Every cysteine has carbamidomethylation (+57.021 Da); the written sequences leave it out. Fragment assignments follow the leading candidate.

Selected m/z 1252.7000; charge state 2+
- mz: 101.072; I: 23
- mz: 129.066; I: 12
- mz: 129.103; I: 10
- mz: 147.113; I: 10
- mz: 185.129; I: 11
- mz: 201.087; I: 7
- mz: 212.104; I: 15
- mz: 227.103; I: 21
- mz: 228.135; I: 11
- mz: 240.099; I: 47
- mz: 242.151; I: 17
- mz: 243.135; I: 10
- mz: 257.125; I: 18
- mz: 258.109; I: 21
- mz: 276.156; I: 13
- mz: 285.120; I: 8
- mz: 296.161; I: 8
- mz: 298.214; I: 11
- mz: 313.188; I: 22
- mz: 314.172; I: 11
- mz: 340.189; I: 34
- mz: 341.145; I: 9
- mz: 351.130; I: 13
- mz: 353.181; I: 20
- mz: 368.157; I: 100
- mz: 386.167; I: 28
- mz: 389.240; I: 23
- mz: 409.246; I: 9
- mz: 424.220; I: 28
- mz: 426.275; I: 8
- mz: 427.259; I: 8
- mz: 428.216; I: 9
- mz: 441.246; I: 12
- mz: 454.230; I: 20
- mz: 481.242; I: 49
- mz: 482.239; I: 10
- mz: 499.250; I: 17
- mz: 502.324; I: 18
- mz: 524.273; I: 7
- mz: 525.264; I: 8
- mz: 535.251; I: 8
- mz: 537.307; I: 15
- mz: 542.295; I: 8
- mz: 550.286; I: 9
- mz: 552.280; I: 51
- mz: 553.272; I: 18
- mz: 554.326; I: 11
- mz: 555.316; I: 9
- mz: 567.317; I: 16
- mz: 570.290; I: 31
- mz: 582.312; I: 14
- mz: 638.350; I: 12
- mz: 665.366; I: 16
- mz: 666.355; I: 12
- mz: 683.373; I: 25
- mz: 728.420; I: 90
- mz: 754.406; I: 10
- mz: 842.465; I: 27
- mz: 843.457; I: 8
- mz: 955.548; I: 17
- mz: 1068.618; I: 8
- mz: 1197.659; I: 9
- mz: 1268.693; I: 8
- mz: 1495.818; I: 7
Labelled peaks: 147.113 (y1), 276.156 (y2), 389.240 (y3), 502.324 (y4), 728.420 (y6), 842.465 (y7), 955.548 (y8), 258.109 (b2), 386.167 (b3), 499.250 (b4), 570.290 (b5), 683.373 (b6), 129.103 (y1-H2O), 240.099 (b2-H2O), 368.157 (b3-H2O), 481.242 (b4-H2O), 552.280 (b5-H2O), 665.366 (b6-H2O), 542.295 (a5), 185.129 (internal-LA), 201.087 (internal-AE), 212.104 (internal-NP), 227.103 (internal-PE), 228.135 (internal-IN), 242.151 (internal-QL), 243.135 (internal-EI), 257.125 (internal-QQ), 296.161 (internal-LAE-H2O), 298.214 (internal-LAL), 313.188 (internal-QLA), 314.172 (internal-LAE), 340.189 (internal-PEI), 341.145 (internal-NPE), 426.275 (internal-QLAL), 427.259 (internal-LAEI), 428.216 (internal-NLAE), 441.246 (internal-QQLA), 454.230 (internal-LNPE), 582.312 (internal-PEIIE), 101.072 (Q immonium)
Proposed sequence: EQQLALINVNLAEILNPEIIEK
Estimated confidence: 99%
Other possibilities: -
Modified residues: none; Chemical formula: C112H190N28O36; Calculated monoisotopic mass: 2503.3898 Da; Mass error: -1.7 ppm; Share of listed intensity explained: 76%; Bonds covered: 12 of 21; Neutral mass: 2503.385 Da

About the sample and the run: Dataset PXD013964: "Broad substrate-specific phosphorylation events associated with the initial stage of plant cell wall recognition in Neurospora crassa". Sampled organism(s): Neurospora crassa. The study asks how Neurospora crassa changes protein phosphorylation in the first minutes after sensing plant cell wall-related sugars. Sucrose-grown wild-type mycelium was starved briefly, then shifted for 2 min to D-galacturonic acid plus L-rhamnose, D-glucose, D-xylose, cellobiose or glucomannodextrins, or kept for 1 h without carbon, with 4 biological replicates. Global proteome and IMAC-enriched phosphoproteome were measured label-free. Experimental condition: strain: FGSC 2489; genotype: wild type; medium: Vogel's salts, pre-grown on 2% sucrose; treatment: cellobiose; dose: 0.5%; time: 2 minute. The enzyme used for digestion was trypsin. Spectra were acquired on Q Exactive.